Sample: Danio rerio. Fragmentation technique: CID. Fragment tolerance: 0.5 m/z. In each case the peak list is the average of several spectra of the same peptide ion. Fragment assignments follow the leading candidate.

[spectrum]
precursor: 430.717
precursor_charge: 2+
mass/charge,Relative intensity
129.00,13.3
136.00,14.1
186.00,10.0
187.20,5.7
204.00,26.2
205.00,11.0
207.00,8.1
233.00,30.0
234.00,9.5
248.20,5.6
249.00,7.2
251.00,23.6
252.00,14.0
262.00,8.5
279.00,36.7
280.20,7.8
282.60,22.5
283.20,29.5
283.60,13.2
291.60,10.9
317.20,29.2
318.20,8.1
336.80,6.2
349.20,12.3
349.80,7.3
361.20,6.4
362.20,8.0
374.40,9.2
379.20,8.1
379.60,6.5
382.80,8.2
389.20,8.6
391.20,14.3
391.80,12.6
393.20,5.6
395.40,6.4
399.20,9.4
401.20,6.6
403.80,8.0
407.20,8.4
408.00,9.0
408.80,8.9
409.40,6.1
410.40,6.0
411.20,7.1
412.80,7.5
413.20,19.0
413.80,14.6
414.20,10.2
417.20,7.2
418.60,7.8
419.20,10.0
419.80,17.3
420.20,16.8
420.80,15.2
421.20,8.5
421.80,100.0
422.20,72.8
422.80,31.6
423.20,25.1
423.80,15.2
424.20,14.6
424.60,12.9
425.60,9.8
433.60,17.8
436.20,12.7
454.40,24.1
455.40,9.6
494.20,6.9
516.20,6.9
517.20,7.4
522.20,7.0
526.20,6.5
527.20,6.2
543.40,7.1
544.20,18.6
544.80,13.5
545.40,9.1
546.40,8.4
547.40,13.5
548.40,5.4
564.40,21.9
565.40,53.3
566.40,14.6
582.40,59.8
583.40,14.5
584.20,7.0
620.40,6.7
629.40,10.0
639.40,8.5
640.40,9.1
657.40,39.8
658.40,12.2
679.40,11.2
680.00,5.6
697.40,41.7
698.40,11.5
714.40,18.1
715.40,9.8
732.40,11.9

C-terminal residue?
That is lysine (K).

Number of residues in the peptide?
Number of residues: 7.

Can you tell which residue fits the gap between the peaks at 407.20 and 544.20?
The observed gap, 137.00, agrees with the residue mass of histidine (H), 137.06.

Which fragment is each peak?
y2 (204.00); y3 (317.20); y4 (454.40); y5 (582.40); y6 (697.40); b2 (279.00); b3 (407.20); b4 (544.20); b5 (657.40); b6 (714.40); b3-18 (389.20); b4-18 (526.20); b5-18 (639.40); a2 (251.00); a3 (379.20); p-18^2 (421.80); y4 13C (455.40); y5 13C (583.40); b5 13C (658.40); y6 13C (698.40); b6 13C (715.40)

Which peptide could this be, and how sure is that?
1. YDQHLGK [99%]

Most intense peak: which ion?
m/z 421.80 is due to p-18^2, that is, the whole peptide after loss of water.